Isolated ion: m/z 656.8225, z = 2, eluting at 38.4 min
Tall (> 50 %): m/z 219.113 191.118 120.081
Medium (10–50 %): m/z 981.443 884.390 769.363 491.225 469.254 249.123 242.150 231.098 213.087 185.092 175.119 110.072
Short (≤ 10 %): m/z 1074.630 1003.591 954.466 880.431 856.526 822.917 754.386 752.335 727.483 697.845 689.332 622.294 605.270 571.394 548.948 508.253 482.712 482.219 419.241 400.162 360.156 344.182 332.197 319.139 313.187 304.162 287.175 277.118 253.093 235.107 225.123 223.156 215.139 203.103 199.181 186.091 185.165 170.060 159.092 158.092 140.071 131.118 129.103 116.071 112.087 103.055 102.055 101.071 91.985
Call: AFIPDFNGFER
Conf.: 99%
Modifications: none; Elemental formula: C62H85N15O17; Precursor error: +4.3 ppm; Intensity explained: 75%; Bonds covered: 8 of 10; Precursor neutral mass: 1311.630 Da; Residues the ladder does not order: A1-F2, G8-F9
Peak identities: imm(E) (102.055) | imm(R-NH3) (112.087) | imm(F) (120.081) | y1-NH3+ (158.092) | y1+ (175.119) | int(PD-CO) (185.092) | a2+ (191.118) | int(PD) (213.087) | b2+ (219.113) | int(FE-CO) (249.123) | int(FE) (277.118) | y2+ (304.162) | int(FNG) (319.139) | b3+ (332.197) | int(PDF) (360.156) | y8-H2O++ (482.219) | y8-NH3++ (482.712) | y8++ (491.225) | y4+ (508.253) | y5-NH3+ (605.270) | y5+ (622.294) | y6-NH3+ (752.335) | y6+ (769.363) | y7+ (884.390) | y8+ (981.443)

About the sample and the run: Derived from Vibrio anguillarum. The study examines how the fish pathogen Vibrio anguillarum adapts its proteome to conditions mimicking vibriosis: growth phase, oxidative stress, iron limitation and exposure to salmon serum (complement). Cell pellets and secretomes were profiled by label-free proteomics. Peptides were produced with trypsin as the protease. Run on Q Exactive, fragmented with HCD.